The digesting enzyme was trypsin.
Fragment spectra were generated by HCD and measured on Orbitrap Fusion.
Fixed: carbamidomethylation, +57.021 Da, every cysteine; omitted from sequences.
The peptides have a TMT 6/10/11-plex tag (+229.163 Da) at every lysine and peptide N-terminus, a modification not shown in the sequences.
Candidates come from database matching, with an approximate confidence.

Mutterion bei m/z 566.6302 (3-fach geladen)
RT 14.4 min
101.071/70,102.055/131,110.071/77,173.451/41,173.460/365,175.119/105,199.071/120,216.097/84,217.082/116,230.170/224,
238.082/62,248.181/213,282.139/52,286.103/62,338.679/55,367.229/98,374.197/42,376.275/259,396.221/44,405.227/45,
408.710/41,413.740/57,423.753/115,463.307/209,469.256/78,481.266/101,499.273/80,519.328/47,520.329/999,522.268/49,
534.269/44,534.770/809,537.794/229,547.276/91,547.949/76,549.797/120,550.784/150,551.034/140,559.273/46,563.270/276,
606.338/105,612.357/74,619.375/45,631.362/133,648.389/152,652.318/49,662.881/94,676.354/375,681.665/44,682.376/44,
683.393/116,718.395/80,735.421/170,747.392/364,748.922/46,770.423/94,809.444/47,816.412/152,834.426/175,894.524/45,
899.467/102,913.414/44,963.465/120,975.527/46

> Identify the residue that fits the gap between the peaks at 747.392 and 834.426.
The difference is 87.034, which corresponds to serine (S), residue mass 87.032.

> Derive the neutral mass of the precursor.
Neutral mass = 3 × (m/z − 1.00728) = 1696.869 Da.

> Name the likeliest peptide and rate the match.
1) M(ox)GELASESQGSK [99%]

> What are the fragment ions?
Q immonium (101.07) | E immonium (102.06) | intact tag (230.17) | y1 (376.28) | y2 (463.31) | b3-CH4SO (499.27) | y3 (520.33) | b3 (563.27) | b4-CH4SO (612.36) | y4-NH3 (631.36) | y4 (648.39) | b4 (676.35) | b5-CH4SO (683.39) | y5-NH3 (718.40) | y5 (735.42) | b5 (747.39) | b6-CH4SO (770.42) | b6-H2O (816.41) | b6 (834.43) | b7-CH4SO (899.47) | b7 (963.47)

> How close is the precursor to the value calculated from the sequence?
Using the theoretical m/z of 566.6309, one obtains an error of -1.2 ppm.

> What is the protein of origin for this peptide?
BAR/IMD domain-containing adapter protein 2 (BAIAP2, Q9UQB8), residues 59 to 70.